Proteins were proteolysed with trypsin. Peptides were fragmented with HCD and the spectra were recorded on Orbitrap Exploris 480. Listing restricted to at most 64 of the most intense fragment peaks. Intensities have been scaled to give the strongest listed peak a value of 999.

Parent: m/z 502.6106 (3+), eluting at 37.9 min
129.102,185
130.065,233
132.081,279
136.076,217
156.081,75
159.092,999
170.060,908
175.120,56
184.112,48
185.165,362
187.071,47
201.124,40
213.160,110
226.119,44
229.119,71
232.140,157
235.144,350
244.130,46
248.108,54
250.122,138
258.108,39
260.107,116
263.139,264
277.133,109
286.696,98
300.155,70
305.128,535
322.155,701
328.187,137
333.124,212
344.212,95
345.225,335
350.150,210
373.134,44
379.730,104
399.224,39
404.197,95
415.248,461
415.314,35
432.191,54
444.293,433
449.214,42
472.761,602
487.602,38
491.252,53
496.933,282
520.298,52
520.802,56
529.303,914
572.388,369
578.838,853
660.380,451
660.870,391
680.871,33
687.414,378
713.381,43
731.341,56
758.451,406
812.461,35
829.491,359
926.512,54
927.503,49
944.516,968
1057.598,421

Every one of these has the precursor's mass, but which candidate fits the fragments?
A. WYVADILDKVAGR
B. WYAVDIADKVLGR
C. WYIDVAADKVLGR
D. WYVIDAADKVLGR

WYVIDAADKVLGR, option D. Compare the matched b and y ions: 10 for A, 13 for B, 15 for C and 19 for D.

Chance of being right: 99%
Marked peaks: 136.076 Y immonium, 159.092 W immonium, 175.120 y1, 185.165 VI-CO internal, 187.071 DA internal, 201.124 ID-CO internal, 213.160 VI internal, 229.119 ID internal, 232.140 y2, 235.144 YV-CO internal, 244.130 DK internal, 258.108 DAA internal, 263.139 YV internal, 286.696 y5 2+, 300.155 IDA internal, 322.155 a2, 328.187 VID internal, 344.212 y6 2+, 345.225 y3, 350.150 b2, 373.134 DAAD internal, 379.730 y7 2+, 399.224 VIDA internal, 415.248 y8 2+, 444.293 y4, 449.214 b3, 472.761 y9 2+, 491.252 YVID internal, 496.933 parent-NH3 3+, 520.298 y10-H2O 2+, 520.802 y10-H2O 2+ M+1, 529.303 y10 2+, 572.388 y5, 578.838 y11 2+, 687.414 y6, 758.451 y7, 812.461 y8-NH3, 829.491 y8, 926.512 y9-H2O, 944.516 y9, 1057.598 y10